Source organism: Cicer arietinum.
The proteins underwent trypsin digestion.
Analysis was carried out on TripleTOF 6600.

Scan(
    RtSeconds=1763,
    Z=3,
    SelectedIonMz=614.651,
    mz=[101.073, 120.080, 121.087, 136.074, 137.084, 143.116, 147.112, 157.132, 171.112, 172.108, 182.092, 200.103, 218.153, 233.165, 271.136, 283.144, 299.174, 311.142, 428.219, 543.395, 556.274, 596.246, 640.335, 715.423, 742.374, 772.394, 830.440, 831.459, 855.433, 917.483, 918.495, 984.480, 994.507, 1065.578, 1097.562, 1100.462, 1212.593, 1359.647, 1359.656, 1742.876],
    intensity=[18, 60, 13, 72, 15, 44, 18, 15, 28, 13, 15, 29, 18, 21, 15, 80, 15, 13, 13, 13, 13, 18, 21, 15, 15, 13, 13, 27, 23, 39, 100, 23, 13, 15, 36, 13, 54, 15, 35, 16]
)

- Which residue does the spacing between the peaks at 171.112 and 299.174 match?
  Taking the difference yields 128.062, in agreement with glutamine (Q), residue mass 128.059.

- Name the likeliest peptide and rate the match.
  1. VAQALFDLENTNHELK (99%)

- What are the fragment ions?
  120.080 [imm. F], 143.116 [a2], 147.112 [y1], 171.112 [b2], 299.174 [b3], 428.219 [y7^2+], 640.335 [y5], 772.394 [y13^2+], 855.433 [y7], 984.480 [y8], 1097.562 [y9], 1212.593 [y10], 1359.656 [y11], 1742.876 [y15]